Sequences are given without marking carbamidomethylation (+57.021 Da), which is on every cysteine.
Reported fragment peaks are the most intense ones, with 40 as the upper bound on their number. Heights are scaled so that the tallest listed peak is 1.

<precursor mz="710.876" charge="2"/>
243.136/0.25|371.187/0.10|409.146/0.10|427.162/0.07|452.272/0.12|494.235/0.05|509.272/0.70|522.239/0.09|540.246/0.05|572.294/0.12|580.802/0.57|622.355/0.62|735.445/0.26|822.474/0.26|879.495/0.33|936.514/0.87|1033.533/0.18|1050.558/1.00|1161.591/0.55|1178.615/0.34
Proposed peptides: {"LEQNGGSIIGGTFK": "confident, 99%"}
Formula: C62H101N17O21
Cleavages seen: 8 of 13
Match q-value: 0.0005
Neutral mass: 1419.737 Da
Peak assignments:
243.136/0.25 b2|371.187/0.10 unassigned|409.146/0.10 unassigned|427.162/0.07 unassigned|452.272/0.12 unassigned|494.235/0.05 unassigned|509.272/0.70 y5|522.239/0.09 unassigned|540.246/0.05 unassigned|572.294/0.12 unassigned|580.802/0.57 y12-H2O++|622.355/0.62 y6|735.445/0.26 y7|822.474/0.26 y8|879.495/0.33 y9|936.514/0.87 y10|1033.533/0.18 y11-NH3|1050.558/1.00 y11|1161.591/0.55 y12-NH3|1178.615/0.34 y12

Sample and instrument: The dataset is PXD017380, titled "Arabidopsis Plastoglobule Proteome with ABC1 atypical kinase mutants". Sample species: Arabidopsis thaliana. Sample conditions: strain: Col-0; time: 2.5 weeks growth; medium: soil, 16 hour photoperiod. The digest was prepared with trypsin. These spectra were measured on Q Exactive.